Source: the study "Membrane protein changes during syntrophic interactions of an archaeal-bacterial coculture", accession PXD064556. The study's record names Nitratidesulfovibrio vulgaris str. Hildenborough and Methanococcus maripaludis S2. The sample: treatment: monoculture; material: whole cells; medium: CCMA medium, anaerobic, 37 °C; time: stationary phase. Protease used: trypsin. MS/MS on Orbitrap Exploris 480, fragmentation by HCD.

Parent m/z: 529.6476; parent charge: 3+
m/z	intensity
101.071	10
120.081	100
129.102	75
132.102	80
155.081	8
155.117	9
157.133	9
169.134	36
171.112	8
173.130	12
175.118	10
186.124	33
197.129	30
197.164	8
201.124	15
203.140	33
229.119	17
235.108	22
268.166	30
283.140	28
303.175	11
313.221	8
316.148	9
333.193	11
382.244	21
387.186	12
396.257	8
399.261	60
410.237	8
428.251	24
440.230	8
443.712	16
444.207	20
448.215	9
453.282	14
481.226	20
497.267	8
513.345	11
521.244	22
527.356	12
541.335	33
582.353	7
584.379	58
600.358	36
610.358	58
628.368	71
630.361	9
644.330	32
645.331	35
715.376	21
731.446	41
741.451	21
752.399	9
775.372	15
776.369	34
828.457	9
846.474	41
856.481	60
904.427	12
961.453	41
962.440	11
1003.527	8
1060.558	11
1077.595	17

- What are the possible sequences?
  KIADLSLDFGKPVAL (confident, 99%)

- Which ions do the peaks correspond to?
  y1 at 132.102, y2 at 203.140, y4 at 399.261, y5 at 527.356, y6 at 584.379, y7 at 731.446, y8 at 846.474, b3 at 313.221, b4 at 428.251, b5 at 541.335, b6 at 628.368, b7 at 741.451, b8 at 856.481, y8-H2O at 828.457, b4-H2O at 410.237, b6-H2O at 610.358, internal PV-CO at 169.134, internal VA at 171.112, internal LS-CO at 173.130, internal GK at 186.124, internal PV at 197.129, internal LS at 201.124, internal DL at 229.119, internal PVA at 268.166, internal DLS at 316.148, internal FGK at 333.193, internal GKPV at 382.244, internal ADLS at 387.186, imm(F) at 120.081

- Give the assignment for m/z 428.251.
  The signal at m/z 428.251 is annotated b4: the first 4 residues (KIAD), charge 1+.

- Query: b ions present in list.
  b3, b4, b5, b6, b7 and b8.

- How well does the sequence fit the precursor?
  The m/z calculates to 529.6433, so the error is +8.2 ppm.

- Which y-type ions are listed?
  y1, y2, y4, y5, y6, y7 and y8.